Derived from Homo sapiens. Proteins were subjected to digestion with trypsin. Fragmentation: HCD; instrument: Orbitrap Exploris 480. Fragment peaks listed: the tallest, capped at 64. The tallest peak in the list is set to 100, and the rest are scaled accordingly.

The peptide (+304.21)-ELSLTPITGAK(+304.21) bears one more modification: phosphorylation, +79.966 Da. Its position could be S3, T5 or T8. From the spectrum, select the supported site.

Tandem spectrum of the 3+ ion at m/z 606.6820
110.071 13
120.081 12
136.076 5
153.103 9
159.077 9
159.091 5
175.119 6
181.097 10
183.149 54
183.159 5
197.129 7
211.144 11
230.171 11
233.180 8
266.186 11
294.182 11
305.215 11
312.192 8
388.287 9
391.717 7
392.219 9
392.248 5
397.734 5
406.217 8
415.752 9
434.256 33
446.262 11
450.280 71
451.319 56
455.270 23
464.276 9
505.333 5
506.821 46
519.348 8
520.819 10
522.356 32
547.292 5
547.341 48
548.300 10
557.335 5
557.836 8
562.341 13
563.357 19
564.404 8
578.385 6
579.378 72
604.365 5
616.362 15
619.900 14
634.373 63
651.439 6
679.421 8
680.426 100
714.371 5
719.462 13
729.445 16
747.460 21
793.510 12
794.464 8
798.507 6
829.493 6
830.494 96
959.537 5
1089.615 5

Site: T5. Peptide: (+304.21)-ELSLT(+79.97)PITGAK(+304.21). Judged by b3 at 634.373 and b4 at 747.460, the fit is to T5 and not to S3. Placement on T5 fits y4 at 680.426 and y5 at 793.510; placement on T8 does not.

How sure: 99%
Fragment assignments: 159.077 int. TG, 183.149 int. PI-CO, 211.144 int. PI, 294.182 int. PIT-H2O, 305.215 cleaved tag, 312.192 int. PIT, 434.256 b1, 451.319 y1, 505.333 y2-NH3, 519.348 a2, 522.356 y2, 547.341 b2, 579.378 y3, 616.362 b3-H2O, 634.373 b3, 680.426 y4, 719.462 a4, 729.445 b4-H2O, 747.460 b4, 793.510 y5, 830.494 b5-H3PO4